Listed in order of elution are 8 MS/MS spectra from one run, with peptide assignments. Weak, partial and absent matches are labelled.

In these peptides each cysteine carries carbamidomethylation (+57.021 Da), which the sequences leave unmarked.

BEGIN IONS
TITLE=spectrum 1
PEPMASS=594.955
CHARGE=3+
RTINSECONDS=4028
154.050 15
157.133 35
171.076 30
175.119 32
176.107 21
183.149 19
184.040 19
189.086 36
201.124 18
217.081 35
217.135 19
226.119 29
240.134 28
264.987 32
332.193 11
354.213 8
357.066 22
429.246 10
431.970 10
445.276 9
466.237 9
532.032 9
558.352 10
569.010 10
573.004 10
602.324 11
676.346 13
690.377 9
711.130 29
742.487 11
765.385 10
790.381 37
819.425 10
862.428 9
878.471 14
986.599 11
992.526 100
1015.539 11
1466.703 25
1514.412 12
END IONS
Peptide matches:
1) SEVDMLDIRQEYQR as its M+1 isotope [85%]
2) something else [15%]
Calculated monoisotopic mass: 1780.8414 Da | Precursor neutral mass: 1781.843 Da (M+1 peak)
Marked peaks:
* 175.12 = y1
* 189.09 = a2
* 217.08 = b2
* 466.24 = y3
* 676.35 = y10^2
* 992.53 = y7
* 1466.70 = y11

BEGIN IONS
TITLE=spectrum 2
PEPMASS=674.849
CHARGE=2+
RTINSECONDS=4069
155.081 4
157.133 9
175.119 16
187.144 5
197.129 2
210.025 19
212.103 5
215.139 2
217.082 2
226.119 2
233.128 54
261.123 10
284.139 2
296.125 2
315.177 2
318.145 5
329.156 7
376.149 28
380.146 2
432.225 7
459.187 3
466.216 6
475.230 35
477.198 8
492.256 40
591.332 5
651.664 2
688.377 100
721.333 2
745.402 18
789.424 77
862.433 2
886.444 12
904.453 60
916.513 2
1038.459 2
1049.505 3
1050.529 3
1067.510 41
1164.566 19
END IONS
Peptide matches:
1) ALPYDTPVPGYR [99%]
Calculated monoisotopic mass: 1347.6823 Da | Precursor neutral mass: 1347.683 Da
Marked peaks:
* 155.08 = int. PG
* 157.13 = a2
* 175.12 = y1
* 197.13 = int. PV
* 217.08 = int. DT
* 233.13 = int. PY-28
* 261.12 = int. PY
* 318.15 = int. PGY
* 376.15 = int. PYD
* 380.15 = int. YDT
* 475.23 = y4-17
* 477.20 = int. PYDT
* 492.26 = y4
* 688.38 = y6
* 789.42 = y7
* 886.44 = y8-18
* 904.45 = y8
* 1049.51 = y9-18
* 1067.51 = y9
* 1164.57 = y10

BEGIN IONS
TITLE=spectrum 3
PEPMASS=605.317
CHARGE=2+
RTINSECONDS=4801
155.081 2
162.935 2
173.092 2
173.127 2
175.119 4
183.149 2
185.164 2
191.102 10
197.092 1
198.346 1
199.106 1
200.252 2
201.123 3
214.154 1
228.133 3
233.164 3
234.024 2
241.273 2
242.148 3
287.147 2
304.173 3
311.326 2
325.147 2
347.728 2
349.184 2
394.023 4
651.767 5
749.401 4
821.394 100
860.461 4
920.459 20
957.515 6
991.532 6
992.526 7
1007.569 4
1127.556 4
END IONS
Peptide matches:
1) FRGPFTDVVTA [65%]
2) something else [35%]
Precursor neutral mass: 1208.619 Da
Marked peaks:
* 155.08 = int. GP
* 173.09 = y2-18
* 173.13 = int. VT-28
* 191.10 = y2
* 201.12 = int. VT
* 287.15 = b2-17
* 304.17 = b2
* 821.39 = b7
* 920.46 = b8

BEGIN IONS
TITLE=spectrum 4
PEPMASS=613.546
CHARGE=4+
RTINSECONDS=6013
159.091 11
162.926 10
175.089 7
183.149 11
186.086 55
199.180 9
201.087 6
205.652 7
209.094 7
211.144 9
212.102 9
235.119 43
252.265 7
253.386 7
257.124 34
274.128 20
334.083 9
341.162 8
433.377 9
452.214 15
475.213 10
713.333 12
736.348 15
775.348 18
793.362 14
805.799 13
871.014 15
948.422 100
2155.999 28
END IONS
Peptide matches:
1) HPGWVDTPIIANAMPDFHSSMK [60%]
2) something else [40%]
Precursor neutral mass: 2450.155 Da
Marked peaks:
* 159.09 = W immonium
* 183.15 = int. PI-28
* 186.09 = int. AN
* 211.14 = int. PI
* 235.12 = b2
* 257.12 = int. ANA
* 274.13 = b3-18
* 341.16 = int. PGW
* 452.21 = y4
* 736.35 = y6
* 775.35 = b7-18
* 793.36 = b7
* 948.42 = y8
* 2156.00 = b20-18

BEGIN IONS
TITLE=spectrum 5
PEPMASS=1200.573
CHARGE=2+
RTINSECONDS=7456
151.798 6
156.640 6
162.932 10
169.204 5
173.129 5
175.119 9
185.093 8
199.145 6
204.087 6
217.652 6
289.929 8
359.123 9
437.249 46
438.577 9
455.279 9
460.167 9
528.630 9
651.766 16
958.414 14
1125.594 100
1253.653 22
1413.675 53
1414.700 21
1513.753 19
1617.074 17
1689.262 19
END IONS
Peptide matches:
1) SLNDETEVVCGAPSIYLDYVR [90%]
Calculated monoisotopic mass: 2399.1315 Da | Precursor neutral mass: 2399.131 Da
Marked peaks:
* 173.13 = a2
* 175.12 = y1
* 185.09 = int. PS
* 199.15 = int. VV
* 437.25 = y3
* 460.17 = int. NDET
* 1125.59 = y9
* 1253.65 = y11
* 1413.68 = y12

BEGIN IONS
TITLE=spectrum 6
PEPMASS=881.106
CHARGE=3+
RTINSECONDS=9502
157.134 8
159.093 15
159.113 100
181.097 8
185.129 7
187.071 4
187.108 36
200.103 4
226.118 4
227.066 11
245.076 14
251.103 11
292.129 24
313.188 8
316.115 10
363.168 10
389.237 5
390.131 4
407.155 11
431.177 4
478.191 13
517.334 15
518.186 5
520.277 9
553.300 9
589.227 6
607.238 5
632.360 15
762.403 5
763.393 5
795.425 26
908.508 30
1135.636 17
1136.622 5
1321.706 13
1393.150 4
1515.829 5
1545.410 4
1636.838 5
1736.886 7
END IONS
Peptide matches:
1) SVEDYQAIVDAEWNILYDKLEK [90%]
Calculated monoisotopic mass: 2640.2959 Da | Precursor neutral mass: 2640.296 Da
Marked peaks:
* 157.13 = int. AI-28
* 159.09 = W immonium
* 159.11 = a2
* 185.13 = int. AI
* 187.07 = int. DA
* 187.11 = b2
* 200.10 = int. QA
* 227.07 = int. ED-18
* 245.08 = int. ED
* 292.13 = int. YQ
* 313.19 = int. QAI
* 316.12 = int. DAE
* 363.17 = int. YQA
* 389.24 = y3
* 407.16 = int. DYQ
* 431.18 = b4
* 478.19 = int. DYQA
* 517.33 = y4
* 520.28 = int. LYDK
* 632.36 = y5
* 795.43 = y6
* 908.51 = y7
* 1135.64 = y9
* 1321.71 = y10

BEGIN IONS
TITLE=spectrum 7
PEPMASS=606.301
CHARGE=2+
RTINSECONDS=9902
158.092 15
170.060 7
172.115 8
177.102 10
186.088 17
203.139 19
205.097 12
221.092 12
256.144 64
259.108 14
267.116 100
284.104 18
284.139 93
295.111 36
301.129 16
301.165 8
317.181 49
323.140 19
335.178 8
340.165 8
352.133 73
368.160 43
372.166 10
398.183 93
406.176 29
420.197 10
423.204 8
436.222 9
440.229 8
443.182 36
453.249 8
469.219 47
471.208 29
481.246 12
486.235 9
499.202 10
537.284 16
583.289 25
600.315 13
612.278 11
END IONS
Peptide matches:
1) MYGFLPWNAL [99%]
Calculated monoisotopic mass: 1210.5845 Da | Precursor neutral mass: 1210.587 Da
Marked peaks:
* 203.14 = y2
* 267.12 = a2
* 295.11 = b2
* 317.18 = y3
* 352.13 = b3
* 368.16 = int. YGF
* 372.17 = int. WNA
* 398.18 = int. PWN
* 469.22 = int. PWNA
* 471.21 = a4
* 481.25 = int. YGFL
* 486.24 = y4-17
* 499.20 = b4
* 583.29 = y5-17
* 600.32 = y5
* 612.28 = b5

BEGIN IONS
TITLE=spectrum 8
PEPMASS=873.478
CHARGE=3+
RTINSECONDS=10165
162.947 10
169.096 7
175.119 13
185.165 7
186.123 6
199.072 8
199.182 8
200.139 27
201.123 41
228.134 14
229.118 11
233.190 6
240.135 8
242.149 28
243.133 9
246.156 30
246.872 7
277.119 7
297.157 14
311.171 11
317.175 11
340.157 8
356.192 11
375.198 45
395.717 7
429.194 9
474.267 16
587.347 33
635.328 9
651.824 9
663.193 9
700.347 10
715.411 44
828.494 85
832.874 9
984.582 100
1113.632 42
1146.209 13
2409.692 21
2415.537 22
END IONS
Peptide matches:
1) NIQSLLVIGGFEAYEGVLQLVEAR [90%]
Calculated monoisotopic mass: 2617.4116 Da | Precursor neutral mass: 2617.412 Da
Marked peaks:
* 175.12 = y1
* 200.14 = a2
* 201.12 = int. SL
* 228.13 = b2
* 229.12 = int. VE
* 242.15 = int. IQ
* 246.16 = y2
* 277.12 = int. FE
* 356.19 = b3
* 375.20 = y3
* 474.27 = y4
* 587.35 = y5
* 715.41 = y6
* 828.49 = y7
* 984.58 = y9
* 1113.63 = y10

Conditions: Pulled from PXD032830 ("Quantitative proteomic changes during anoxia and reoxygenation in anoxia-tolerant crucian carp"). Conditions of this sample: organism: Carassius carassius. Cleavage enzyme: trypsin. Acquisition instrument: Q Exactive.